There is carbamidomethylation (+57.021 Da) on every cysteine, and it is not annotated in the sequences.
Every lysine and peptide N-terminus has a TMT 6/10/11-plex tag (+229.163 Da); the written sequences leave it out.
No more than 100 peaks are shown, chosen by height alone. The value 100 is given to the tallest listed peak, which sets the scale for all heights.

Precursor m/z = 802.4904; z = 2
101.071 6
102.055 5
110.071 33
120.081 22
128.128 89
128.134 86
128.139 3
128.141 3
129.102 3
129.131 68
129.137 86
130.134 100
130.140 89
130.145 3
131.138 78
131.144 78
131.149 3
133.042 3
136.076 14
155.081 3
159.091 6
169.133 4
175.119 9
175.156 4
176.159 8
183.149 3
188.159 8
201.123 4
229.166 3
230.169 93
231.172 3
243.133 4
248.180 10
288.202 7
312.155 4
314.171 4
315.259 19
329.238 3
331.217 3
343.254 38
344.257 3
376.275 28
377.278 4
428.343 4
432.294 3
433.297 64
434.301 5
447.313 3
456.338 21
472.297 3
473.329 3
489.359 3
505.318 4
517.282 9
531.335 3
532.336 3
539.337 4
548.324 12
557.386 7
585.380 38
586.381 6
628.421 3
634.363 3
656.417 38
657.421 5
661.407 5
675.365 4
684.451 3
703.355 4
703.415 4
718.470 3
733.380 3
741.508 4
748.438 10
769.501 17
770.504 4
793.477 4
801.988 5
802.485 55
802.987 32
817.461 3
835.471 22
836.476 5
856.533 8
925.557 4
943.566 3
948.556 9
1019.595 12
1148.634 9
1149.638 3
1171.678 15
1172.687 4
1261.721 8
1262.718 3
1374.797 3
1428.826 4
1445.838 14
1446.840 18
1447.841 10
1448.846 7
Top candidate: LLEAISSLDGK
Reliability: confident
Other contenders: n/a
Mods: only the fixed ones; Chemical formula: C66[13C]8H128N14[15N]2O22; Calculated mass: 1602.9598 Da; Intensity explained: 83%; Bonds covered: 10 of 10; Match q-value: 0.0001; Protein match: U3 small nucleolar RNA-associated protein 14 homolog A (UTP14A, Q9BVJ6); Protein's organism: Homo sapiens; Neutral mass: 1602.966 Da
Peak labels: 130.134: reporter ion, 230.169: intact tag, 128.128: reporter ion, 130.140: reporter ion, 128.134: reporter ion, 129.137: reporter ion, 131.138: reporter ion, 131.144: reporter ion, 129.131: reporter ion, 433.297: y2, 802.485: precursor++, 656.417: b4, 343.254: b1, 585.380: b3, 802.987: precursor++ isotope, 376.275: y1, 835.471: y6, 456.338: b2, 315.259: a1, 769.501: b5, 1171.678: b9, 1019.595: y8, 548.324: y3, 748.438: y5, 948.556: y7, 1148.634: y9, 856.533: b6, 1261.721: y10, 557.386: a3, 586.381: b3 isotope, 102.055: imm. E, 434.301: y2 isotope, 657.421: b4 isotope, 836.476: y6 isotope, 661.407: y4, 925.557: b7-H2O, 1172.687: b9 isotope, 741.508: a5, 377.278: y1 isotope, 428.343: a2, 770.504: b5 isotope, 201.123: int. IS, 314.171: int. LEA, 243.133: int. LE, 793.477: precursor-H2O++, 231.172: intact tag isotope, 1262.718: y10 isotope, 1149.638: y9 isotope, 943.566: b7, 130.145: reporter ion, 628.421: a4, 128.139: reporter ion, 128.141: reporter ion, 131.149: reporter ion, 344.257: b1 isotope, 817.461: y6-H2O

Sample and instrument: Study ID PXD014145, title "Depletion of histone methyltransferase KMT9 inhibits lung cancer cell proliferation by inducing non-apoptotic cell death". The sample derives from Homo sapiens. Sample conditions: strain: A549; material: cells; time: 3 days after transfection; medium: DMEM with 10% fetal calf serum; mixed conditions: siControl and siKMT9alpha knock-down, 4 replicates each. The protease used was trypsin. The peptide ions were fragmented by HCD; the mass spectrometer was Q Exactive.